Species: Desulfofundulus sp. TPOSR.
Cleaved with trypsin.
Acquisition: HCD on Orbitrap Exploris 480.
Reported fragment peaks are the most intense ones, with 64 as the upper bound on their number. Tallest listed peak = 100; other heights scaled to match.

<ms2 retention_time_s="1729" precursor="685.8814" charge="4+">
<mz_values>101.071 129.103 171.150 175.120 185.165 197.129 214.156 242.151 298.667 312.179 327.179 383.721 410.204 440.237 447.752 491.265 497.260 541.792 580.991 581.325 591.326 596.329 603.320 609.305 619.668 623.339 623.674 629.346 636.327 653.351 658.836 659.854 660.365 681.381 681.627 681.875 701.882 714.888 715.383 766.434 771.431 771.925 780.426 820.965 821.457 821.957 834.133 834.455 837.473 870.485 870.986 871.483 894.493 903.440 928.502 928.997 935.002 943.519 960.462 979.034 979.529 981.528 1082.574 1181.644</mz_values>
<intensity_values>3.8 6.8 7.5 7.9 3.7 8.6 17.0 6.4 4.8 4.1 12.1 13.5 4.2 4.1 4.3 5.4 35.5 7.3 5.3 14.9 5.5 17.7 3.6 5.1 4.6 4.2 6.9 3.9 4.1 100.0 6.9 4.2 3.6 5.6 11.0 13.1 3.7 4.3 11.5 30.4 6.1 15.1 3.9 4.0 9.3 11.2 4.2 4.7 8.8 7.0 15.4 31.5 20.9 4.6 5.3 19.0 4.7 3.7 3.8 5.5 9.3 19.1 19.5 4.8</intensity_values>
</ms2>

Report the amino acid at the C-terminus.
R = arginine.

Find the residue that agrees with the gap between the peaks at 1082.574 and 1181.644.
The gap comes to 99.070. The residue that fits is valine (V), residue mass 99.068.

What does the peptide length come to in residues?
The peptide is 26 residues long.

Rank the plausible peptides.
QLADLHNQGKEVLLVTSGAIGVGQHR (confidence 0.99)

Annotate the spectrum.
653.351 is y6+, 497.260 is y4+, 871.483 is y25+++, 766.434 is y7+, 894.493 is y9+, 1082.574 is y11+, 981.528 is y10+, 596.329 is y5+, 214.156 is a2+, 771.925 is b14-NH3++, 383.721 is y7++, 681.875 is p-NH3++++ M+1, 327.179 is y6++, 715.383 is b13-NH3++, 821.957 is b15-NH3++ M+1, 681.627 is p-NH3++++, 979.529 is b19-NH3++, 821.457 is b15-NH3++, 837.473 is y8+, 175.120 is y1+, 541.792 is y11++, 658.836 is b12-NH3++, 242.151 is b2+, 771.431 is b14-H2O++, 681.381 is p-H2O++++, 591.326 is y12++, 979.034 is b19-H2O++, 491.265 is y10++, 609.305 is b11-NH3++, 1181.644 is y12+, 298.667 is y5++, 903.440 is b8-NH3+, 447.752 is y9++, 714.888 is b13-H2O++, 410.204 is b4-H2O+, 636.327 is y6-NH3+, 440.237 is y3+, 312.179 is y2+, 820.965 is b15-H2O++, 780.426 is b14++, 960.462 is b9-NH3+, 101.071 is a1+, 943.519 is b18-H2O++